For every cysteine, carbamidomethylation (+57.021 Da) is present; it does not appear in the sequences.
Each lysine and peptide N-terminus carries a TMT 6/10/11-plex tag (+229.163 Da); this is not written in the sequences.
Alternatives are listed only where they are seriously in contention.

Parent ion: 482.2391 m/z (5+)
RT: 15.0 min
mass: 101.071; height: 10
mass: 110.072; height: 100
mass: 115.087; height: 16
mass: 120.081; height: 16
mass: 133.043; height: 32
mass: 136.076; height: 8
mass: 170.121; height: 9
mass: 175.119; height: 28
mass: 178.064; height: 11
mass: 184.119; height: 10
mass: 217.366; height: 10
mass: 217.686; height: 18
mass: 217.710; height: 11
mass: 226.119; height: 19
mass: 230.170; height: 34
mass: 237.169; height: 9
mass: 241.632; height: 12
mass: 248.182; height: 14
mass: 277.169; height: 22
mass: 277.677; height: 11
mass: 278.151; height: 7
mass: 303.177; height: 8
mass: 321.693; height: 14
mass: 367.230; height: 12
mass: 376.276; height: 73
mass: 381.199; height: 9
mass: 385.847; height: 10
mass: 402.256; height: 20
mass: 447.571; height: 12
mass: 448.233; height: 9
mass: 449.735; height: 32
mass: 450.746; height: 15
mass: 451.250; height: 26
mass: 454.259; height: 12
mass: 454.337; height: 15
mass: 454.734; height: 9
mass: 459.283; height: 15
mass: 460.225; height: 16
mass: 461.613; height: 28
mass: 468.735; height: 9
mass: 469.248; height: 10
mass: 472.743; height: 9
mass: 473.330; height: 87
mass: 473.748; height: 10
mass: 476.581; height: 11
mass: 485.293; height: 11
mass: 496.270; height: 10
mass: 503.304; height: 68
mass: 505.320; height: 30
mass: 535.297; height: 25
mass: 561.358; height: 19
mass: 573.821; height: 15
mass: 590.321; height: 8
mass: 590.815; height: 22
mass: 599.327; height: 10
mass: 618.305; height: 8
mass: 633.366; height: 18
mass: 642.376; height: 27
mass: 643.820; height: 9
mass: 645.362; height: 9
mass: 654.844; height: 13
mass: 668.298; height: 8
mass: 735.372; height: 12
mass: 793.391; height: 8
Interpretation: HDVM[Oxidation]AHVHTFGHCCPK
Posterior probability: 0.99
Calculated monoisotopic mass: 2406.1549 Da; Mass error: +1.7 ppm; Explained intensity: 36%; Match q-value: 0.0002; Protein match: Adenylosuccinate lyase (Adsl, A6HSY1); Location: 86-101; Species: Rattus norvegicus
Fragment ions: 376.276 -> y(1) | 473.330 -> y(2) | 237.169 -> y(2)^2+ | 633.366 -> y(3) | 793.391 -> y(4) | 618.305 -> y(8)^2+ | 367.230 -> b(1) | 184.119 -> b(1)^2+ | 241.632 -> b(2)^2+ | 468.735 -> b(6)^2+ | 454.259 -> a(2) | 110.072 -> imm. H | 120.081 -> imm. F | 133.043 -> imm. C(cam) | 230.170 -> tag ion

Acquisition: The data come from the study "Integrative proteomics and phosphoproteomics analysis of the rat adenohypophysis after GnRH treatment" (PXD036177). Organism(s): Rattus norvegicus. Sample details: material: adenohypophysis; multiplexed conditions: negative control and GnRH (gonadorelin) treated. Digest: trypsin. MS2 spectra: HCD, acquired on Q Exactive HF.